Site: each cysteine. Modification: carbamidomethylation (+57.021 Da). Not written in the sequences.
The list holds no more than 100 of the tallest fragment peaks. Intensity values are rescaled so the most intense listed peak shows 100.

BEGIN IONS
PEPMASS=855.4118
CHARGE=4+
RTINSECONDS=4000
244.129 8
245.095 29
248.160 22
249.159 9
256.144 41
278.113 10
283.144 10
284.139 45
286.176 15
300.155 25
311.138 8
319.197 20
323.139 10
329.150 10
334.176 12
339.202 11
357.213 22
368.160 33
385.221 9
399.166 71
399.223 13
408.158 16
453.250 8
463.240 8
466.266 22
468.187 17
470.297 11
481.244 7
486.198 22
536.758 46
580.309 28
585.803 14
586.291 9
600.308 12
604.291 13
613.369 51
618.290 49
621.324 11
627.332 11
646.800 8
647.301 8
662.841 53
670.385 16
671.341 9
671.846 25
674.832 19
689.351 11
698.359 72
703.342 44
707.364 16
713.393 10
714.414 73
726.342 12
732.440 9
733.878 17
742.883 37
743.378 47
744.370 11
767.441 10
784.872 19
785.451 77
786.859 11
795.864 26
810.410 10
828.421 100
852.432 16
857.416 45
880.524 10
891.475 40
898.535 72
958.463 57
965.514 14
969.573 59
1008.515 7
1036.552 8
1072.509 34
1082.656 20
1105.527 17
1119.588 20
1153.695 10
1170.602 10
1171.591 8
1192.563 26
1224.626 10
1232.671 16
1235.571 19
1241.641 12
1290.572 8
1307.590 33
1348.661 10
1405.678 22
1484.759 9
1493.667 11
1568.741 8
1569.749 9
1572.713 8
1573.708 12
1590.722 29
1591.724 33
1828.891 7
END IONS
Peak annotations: 248.160 [y2+] | 319.197 [y3+] | 466.266 [y4+] | 580.309 [y5+] | 743.378 [y6+] | 857.416 [y7+] | 958.463 [y8+] | 1105.527 [y9+] | 1192.563 [y10+] | 1307.590 [y11+] | 1493.667 [y12+] | 1590.722 [y13+] | 795.864 [y13++] | 600.308 [b5+] | 713.393 [b6+] | 828.421 [b7+] | 463.240 [b8++] | 1072.509 [b9+] | 536.758 [b9++] | 1235.571 [b10+] | 618.290 [b10++] | 1348.661 [b11+] | 674.832 [b11++] | 1405.678 [b12+] | 703.342 [b12++] | 1568.741 [b13+] | 784.872 [b13++] | 1828.891 [b15+] | 726.342 [y6-NH3+] | 1290.572 [y11-NH3+] | 1572.713 [y13-H2O+] | 1573.708 [y13-NH3+] | 786.859 [y13-H2O++] | 810.410 [b7-H2O+] | 1008.515 [b9-CH4SO+] | 334.176 [int(YLG)] | 368.160 [int(GYF)] | 385.221 [int(LDR)] | 399.166 [int(PWD)] | 408.158 [int(PM[Oxidation]Y)] | 481.244 [int(LGYF)] | 486.198 [int(PWDS)] | 1569.749 [b13+ isotope] | 1591.724 [y13+ isotope]
Assignment: SQLDRIDPM[Oxidation]YLGYFIPWDSFTNYNFATK (prob. 99%)
Elemental formula: C160H224N36O46S | Theoretical neutral mass: 3417.6016 Da | Explained intensity: 47% | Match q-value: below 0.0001 | From protein: Putative outer membrane protein (VSAL_I0165, B6EPC2) | Organism: Aliivibrio salmonicida | Neutral mass: 3417.618 Da | Stretches of unproven order: S1-R5, F14-I15, T27-K28

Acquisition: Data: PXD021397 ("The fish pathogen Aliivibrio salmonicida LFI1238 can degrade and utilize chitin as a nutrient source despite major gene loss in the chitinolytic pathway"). The biological material was derived from Aliivibrio salmonicida LFI1238. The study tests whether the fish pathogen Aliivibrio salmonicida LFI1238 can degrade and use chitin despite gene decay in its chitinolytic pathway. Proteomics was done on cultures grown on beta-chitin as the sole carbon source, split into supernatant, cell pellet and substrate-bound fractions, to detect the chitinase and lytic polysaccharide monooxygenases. The sample: strain: LFI1238; medium: minimal medium with 1% beta-chitin as sole carbon source; time: mid-exponential phase. Protease used: trypsin. The spectra come from Q Exactive, and fragmentation was by HCD.